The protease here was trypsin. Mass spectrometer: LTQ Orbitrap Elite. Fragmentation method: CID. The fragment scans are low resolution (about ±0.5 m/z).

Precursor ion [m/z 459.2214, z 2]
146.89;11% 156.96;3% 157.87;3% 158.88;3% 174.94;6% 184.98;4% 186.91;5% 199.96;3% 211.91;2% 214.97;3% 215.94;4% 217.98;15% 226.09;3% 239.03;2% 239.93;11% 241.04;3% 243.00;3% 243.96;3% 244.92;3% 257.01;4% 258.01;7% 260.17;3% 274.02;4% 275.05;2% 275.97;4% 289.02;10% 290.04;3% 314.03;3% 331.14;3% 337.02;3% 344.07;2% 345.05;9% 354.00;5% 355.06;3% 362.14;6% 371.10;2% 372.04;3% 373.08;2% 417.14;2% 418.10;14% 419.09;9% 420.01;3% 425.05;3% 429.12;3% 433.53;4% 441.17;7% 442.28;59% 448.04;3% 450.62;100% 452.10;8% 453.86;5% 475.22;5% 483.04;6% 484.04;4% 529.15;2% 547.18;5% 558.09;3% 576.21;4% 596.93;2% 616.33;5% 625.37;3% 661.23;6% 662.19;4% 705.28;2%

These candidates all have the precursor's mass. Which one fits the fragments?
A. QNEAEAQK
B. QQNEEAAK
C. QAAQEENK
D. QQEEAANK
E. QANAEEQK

Choice B, QQNEEAAK.

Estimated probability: 99%
Ion assignments:
y2+: 217.98
y4+: 418.10
b2-NH3+: 239.93
y1+: 146.89
y3+: 289.02
b4-NH3+: 483.04
y6+: 661.23
y5+: 547.18
b3-NH3+: 354.00
b2+: 257.01
y2-H2O+: 199.96
b3+: 371.10
b2-H2O+: 239.03
y5-H2O+: 529.15